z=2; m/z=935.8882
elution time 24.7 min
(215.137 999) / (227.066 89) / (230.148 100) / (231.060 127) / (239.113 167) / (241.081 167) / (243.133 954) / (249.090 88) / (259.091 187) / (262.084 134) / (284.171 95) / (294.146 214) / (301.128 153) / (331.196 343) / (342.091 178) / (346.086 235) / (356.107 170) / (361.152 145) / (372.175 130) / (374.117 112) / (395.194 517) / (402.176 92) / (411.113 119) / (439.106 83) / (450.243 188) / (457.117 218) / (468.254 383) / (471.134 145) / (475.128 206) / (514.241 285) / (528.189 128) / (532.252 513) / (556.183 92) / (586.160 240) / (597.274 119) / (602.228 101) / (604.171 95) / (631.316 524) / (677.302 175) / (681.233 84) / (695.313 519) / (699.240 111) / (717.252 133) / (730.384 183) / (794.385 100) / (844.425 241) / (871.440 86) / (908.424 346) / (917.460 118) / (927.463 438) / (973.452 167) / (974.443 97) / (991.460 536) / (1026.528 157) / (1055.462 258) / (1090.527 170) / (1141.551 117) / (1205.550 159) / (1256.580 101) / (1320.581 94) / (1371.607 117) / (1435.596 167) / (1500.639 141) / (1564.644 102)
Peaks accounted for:
294.146: y2
395.194: y3
532.252: y4
695.313: y5
794.385: y6
908.424: y7
1055.462: y8
243.133: b2
372.175: b3
602.228: b5
717.252: b6
230.148: y2-CH4SO
331.196: y3-CH4SO
468.254: y4-CH4SO
514.241: y4-H2O
631.316: y5-CH4SO
677.302: y5-H2O
730.384: y6-CH4SO
844.425: y7-CH4SO
991.460: y8-CH4SO
1090.527: y9-CH4SO
1205.550: y10-CH4SO
1320.581: y11-CH4SO
1564.644: y13-CH4SO
699.240: b6-H2O
215.137: a2
346.086: int. DDD
356.107: int. EED-H2O
361.152: int. VM[Oxidation]N
374.117: int. EED
402.176: int. YHT
475.128: int. EDDD
Best candidate: IEEDDDVM[Oxidation]NVYHTM[Oxidation]K
Posterior probability: 99%
Not ruled out: none
Precursor mass error: -7.6 ppm
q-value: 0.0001
Protein: Probable transcriptional regulatory protein Fjoh_2560 (Fjoh_2560, A5FGS7)
Position in protein: 221-235
Species: Flavobacterium johnsoniae
Neutral mass: 1869.762 Da
Order not fixed by the main ion series: I1-E2, M14-K15

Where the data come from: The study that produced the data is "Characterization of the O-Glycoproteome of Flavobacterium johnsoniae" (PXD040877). Material from Flavobacterium johnsoniae UW101 was analysed. The sample: strain: UW101; material: soluble fraction; extract: SDS-PAGE gel bands, trypsin digest. The proteins were cleaved with trypsin. Measured on Orbitrap Fusion Lumos.